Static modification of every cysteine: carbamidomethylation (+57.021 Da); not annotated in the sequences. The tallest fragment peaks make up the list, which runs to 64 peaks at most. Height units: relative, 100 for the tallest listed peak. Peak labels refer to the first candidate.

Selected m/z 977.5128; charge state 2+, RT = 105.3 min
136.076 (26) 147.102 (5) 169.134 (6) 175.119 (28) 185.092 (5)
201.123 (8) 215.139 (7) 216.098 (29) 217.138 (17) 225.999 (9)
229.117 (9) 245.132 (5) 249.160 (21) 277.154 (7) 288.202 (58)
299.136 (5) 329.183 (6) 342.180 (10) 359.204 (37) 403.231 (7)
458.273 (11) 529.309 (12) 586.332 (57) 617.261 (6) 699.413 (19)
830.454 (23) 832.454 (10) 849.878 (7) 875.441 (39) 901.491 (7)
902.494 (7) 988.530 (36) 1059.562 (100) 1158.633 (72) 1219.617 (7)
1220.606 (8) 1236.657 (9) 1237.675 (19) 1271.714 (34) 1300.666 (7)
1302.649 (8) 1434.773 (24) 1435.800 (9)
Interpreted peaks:
Imm-Y	136.076
y1	175.119
internal-ID-CO	201.123
a2	217.138
internal-ID	229.117
b2	245.132
internal-YL-CO	249.160
internal-YL	277.154
y2	288.202
y3	403.231
y7	875.441
y8	988.530
y9	1059.562
y10	1158.633
y11	1271.714
y12	1434.773
Putative peptide: LMSSTYLVALCQAIDLR, 65%; else IMSSTYLVALCQAIDLR, 35%
Measured neutral mass: 1953.011 Da

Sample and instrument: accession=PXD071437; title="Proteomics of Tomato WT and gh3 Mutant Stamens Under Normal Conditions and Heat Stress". Taxon: Solanum lycopersicum. Sample details: strain: Micro-Tom; material: stamens from 10 mm floral buds. Digest: trypsin. The measurements were made on Q Exactive.